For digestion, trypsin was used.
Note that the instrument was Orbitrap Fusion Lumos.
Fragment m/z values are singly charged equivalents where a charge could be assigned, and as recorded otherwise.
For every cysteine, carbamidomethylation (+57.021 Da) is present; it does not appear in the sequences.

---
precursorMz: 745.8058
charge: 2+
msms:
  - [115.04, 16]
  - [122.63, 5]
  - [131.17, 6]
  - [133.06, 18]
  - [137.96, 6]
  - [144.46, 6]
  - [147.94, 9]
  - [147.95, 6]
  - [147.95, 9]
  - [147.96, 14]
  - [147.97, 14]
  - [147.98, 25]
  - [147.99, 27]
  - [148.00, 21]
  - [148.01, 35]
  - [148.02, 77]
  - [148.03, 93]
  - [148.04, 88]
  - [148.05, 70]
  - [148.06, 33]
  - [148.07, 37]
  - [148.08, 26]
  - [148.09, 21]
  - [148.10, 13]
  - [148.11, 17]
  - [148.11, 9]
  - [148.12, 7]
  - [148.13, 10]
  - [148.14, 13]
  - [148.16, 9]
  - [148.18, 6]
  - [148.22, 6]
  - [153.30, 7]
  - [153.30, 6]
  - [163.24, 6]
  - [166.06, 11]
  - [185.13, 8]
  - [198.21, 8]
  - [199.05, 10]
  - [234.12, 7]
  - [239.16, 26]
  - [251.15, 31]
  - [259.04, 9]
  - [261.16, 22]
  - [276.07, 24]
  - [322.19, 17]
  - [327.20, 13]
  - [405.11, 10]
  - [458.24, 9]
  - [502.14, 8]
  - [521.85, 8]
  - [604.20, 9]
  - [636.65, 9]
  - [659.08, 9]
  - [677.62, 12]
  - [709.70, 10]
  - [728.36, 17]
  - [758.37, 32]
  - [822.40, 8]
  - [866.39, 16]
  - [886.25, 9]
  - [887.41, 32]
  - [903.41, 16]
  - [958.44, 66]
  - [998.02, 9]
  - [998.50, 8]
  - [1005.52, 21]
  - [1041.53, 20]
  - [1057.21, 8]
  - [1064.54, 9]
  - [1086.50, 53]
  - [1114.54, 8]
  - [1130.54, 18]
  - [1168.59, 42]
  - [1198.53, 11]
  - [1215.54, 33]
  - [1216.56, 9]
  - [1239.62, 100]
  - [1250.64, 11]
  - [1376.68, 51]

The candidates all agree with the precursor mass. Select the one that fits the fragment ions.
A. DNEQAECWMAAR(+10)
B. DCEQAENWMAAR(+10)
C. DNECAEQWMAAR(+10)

B fits best. b and y ions matched: 3 for A, 11 for B and 3 for C.

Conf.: 99%
Interpreted peaks:
958.44 y8
1086.50 y9
1215.54 y10
758.37 y6
887.41 y7
276.07 b2
327.20 y3
405.11 b3
458.24 y4
604.20 b5
185.13 y1